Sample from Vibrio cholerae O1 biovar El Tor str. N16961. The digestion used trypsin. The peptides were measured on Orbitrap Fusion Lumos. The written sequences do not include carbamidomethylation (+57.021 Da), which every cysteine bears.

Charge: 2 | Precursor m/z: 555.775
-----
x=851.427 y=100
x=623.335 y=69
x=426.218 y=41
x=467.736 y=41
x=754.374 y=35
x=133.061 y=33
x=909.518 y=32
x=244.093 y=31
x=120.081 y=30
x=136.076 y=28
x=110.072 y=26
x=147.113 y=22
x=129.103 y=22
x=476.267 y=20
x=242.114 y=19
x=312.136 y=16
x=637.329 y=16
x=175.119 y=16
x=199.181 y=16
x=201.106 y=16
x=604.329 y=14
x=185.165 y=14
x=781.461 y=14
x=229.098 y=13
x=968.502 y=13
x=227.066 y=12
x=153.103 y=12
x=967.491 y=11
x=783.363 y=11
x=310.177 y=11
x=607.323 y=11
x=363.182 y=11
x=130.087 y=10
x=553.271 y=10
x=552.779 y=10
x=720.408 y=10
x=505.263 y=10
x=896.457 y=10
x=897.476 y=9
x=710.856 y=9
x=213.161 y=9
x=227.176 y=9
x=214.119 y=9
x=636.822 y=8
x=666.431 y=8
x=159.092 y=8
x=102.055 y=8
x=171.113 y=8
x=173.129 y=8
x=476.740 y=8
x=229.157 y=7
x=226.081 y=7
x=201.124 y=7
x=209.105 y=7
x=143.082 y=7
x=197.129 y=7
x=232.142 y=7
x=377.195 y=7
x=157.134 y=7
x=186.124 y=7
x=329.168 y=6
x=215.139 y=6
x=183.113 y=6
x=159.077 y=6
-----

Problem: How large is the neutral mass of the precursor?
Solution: Multiplying (m/z − 1.00728) by 2 gives a neutral mass of 1109.535 Da.

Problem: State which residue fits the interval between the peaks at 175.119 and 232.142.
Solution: The separation is 57.023, consistent with glycine (G) at residue mass 57.021.

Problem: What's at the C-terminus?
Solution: Arginine, i.e. R.

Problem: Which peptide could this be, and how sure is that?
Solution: ASTPMFLMGR
Assignment confidence: confident, 99%

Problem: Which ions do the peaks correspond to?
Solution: 120.081 (imm. F), 159.077 (b2), 175.119 (y1), 232.142 (y2), 242.114 (b3-H2O), 363.182 (y3), 426.218 (y7++), 467.736 (y8-H2O++), 476.267 (y4), 476.740 (y8++), 623.335 (y5), 754.374 (y6), 851.427 (y7)

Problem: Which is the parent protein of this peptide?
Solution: asparagine synthase (glutamine-hydrolyzing) (VC_0991, Q9KTB2), residues 326 to 335.

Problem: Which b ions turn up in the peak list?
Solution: b2.

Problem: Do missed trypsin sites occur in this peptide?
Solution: Missed sites: 0.